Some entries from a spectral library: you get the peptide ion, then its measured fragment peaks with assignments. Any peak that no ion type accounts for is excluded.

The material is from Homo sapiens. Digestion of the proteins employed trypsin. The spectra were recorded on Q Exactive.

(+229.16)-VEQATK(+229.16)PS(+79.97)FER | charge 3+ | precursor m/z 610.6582
112.087, 57 [imm. R-NH3]
120.081, 41 [imm. F]
158.092, 69 [y1-NH3]
175.119, 370 [y1]
230.170, 1000 [intact tag]
287.134, 31 [y2-NH3]
301.243, 160 [a1]
304.161, 34 [y2]
329.238, 179 [b1]
430.284, 32 [a2]
458.280, 163 [b2]
549.338, 34 [b6-H2O++]
558.343, 196 [b6++]
577.996, 215 [parent-H3PO4+++]
578.331, 367 [parent-H3PO4+++ isotope]
586.339, 117 [b3]
617.302, 164 [y5-H3PO4]
637.854, 33 [y9-H3PO4++]
657.374, 72 [b4]
702.375, 65 [y10-H3PO4++]
740.409, 28 [b5-H2O]
758.421, 56 [b5]
Conf.: 0.98